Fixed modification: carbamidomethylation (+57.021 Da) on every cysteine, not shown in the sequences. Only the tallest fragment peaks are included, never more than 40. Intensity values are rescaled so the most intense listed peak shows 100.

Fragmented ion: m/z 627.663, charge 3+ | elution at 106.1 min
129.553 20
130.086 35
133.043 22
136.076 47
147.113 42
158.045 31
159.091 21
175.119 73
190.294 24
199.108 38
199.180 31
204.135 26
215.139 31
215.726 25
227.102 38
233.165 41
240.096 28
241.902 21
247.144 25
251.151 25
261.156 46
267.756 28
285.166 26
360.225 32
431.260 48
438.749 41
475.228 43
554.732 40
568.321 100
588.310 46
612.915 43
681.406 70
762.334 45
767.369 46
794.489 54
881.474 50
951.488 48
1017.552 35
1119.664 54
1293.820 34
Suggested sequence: KWDTCAPEVILHAVGGK (firm, 99%)
Monoisotopic mass: 1879.9615 Da
Backbone bonds with an ion: 9 of 16
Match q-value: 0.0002
From protein: 3'(2'),5'-bisphosphate nucleotidase 1 (Bpnt1, Q9Z0S1)
Residues: 245-261
Marked peaks: 130.086 y1-NH3; 133.043 C(cam) immonium; 147.113 y1; 159.091 W immonium; 204.135 y2; 261.156 y3; 360.225 y4; 431.260 y5; 568.321 y6; 681.406 y7; 794.489 y8; 1119.664 y11

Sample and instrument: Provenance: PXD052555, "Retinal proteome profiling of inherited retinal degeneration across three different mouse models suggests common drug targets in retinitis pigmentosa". Sampled organism(s): Mus musculus. The proteins underwent trypsin digestion. For these measurements the instrument was Q Exactive and fragmentation was done by HCD.